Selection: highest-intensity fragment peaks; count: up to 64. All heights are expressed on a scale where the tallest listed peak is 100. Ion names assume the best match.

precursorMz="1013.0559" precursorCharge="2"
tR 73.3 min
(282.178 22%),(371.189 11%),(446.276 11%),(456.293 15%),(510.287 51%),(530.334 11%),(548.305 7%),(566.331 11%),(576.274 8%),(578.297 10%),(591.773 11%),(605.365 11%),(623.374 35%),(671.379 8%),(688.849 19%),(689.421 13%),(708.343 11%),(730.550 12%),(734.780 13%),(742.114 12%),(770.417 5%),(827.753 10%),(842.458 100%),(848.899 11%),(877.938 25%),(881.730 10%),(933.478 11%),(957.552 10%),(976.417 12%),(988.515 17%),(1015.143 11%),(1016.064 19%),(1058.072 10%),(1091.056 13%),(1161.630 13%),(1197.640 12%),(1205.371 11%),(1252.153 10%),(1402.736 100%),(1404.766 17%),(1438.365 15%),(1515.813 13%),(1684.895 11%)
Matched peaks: 446.276 [y3 +LWK]; 1402.736 [y13]; 1515.813 [y14 +I]; 842.458 [y16²⁺ +PA]; 510.287 [b5]; 623.374 [b6 +I]; 1161.630 [b12]; 605.365 [b6-H2O]; 282.178 [int LPA]
Possible identities: {"EVLPAIPSGPSLGDFVLWK": "90%"}
Calculated monoisotopic mass: 2024.0983 Da
Explained intensity: 46%
Observed mass: 2024.097 Da

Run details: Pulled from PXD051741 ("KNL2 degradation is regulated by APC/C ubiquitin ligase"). The sample material stems from Arabidopsis thaliana. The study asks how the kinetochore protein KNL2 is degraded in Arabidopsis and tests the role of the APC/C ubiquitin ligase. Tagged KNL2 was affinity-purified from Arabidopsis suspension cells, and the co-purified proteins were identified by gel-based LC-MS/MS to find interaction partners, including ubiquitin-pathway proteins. Sample details: extract: IgG bead affinity purification, in-gel tryptic digest. Proteins were subjected to digestion with trypsin. The instrument was maXis.